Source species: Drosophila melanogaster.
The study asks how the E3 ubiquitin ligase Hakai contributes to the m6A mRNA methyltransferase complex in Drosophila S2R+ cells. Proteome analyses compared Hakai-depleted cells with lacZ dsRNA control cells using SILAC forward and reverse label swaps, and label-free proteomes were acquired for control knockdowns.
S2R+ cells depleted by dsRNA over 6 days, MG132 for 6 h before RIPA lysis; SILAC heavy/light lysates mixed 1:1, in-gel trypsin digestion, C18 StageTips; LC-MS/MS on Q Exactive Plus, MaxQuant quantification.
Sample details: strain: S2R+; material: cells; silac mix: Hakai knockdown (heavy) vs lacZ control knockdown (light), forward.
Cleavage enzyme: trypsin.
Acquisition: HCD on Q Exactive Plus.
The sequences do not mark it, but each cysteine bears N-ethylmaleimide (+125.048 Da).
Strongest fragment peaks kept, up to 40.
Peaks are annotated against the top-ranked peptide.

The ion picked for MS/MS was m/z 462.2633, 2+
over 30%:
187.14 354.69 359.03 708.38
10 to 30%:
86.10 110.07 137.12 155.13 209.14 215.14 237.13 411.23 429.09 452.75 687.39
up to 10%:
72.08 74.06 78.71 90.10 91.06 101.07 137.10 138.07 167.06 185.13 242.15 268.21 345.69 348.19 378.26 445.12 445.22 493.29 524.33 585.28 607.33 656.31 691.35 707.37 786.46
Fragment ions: {"155.13": "y1", "268.21": "y2", "524.33": "y5", "687.39": "y6", "786.46": "y7", "237.13": "b2", "585.28": "b5", "656.31": "b6", "137.12": "y1-H2O", "209.14": "a2", "72.08": "immonium V", "86.10": "immonium L/I", "101.07": "immonium Q", "110.07": "immonium H"}
Sequences that fit:
  HVYGQALK(+8)	99%
Molecular formula: C36[13C]6H66N10[15N]2O11
Calculated monoisotopic mass: 922.5116 Da
Matched intensity: 32%
Bond coverage: 6 of 7
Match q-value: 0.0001
Protein match: Coronin (coro, A0A0B4KEJ7)
Position in protein: 13-20
Protein's organism: Drosophila melanogaster
Neutral mass: 922.512 Da